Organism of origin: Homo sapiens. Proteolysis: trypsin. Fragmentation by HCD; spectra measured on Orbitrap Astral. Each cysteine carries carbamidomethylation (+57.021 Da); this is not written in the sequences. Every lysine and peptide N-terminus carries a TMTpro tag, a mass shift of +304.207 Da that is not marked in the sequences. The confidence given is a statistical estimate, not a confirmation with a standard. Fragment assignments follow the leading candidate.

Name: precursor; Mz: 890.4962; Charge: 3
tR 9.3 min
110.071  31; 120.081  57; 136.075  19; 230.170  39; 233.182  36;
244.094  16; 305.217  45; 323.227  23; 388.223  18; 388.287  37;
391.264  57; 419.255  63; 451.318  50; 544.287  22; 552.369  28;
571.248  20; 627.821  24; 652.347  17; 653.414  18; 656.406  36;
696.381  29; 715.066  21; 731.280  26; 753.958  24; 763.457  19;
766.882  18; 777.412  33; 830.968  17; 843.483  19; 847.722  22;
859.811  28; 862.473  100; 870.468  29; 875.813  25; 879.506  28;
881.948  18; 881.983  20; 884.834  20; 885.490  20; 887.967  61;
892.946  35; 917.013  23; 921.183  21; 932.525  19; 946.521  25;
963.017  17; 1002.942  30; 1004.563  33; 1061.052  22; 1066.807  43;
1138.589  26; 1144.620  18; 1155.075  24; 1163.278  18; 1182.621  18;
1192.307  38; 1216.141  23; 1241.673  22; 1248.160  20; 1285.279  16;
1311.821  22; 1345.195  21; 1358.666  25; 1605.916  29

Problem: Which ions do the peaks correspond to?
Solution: y1 = 451.318, y2 = 552.369, y3 = 653.414, y5 = 879.506, y6 = 1311.821, y6^2 = 656.406, y9^2 = 830.968, y12^2 = 1004.563, b1 = 419.255, b5 = 862.473, b9 = 1358.666, a1 = 391.264, imm(F) = 120.081, imm(Y) = 136.075

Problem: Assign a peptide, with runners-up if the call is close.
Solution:
* NWGLSFYADKPETTK, very strong

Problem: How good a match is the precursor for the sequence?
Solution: The error is -0.5 ppm, given a calculated m/z of 890.4967.

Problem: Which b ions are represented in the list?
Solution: b1, b5 and b9.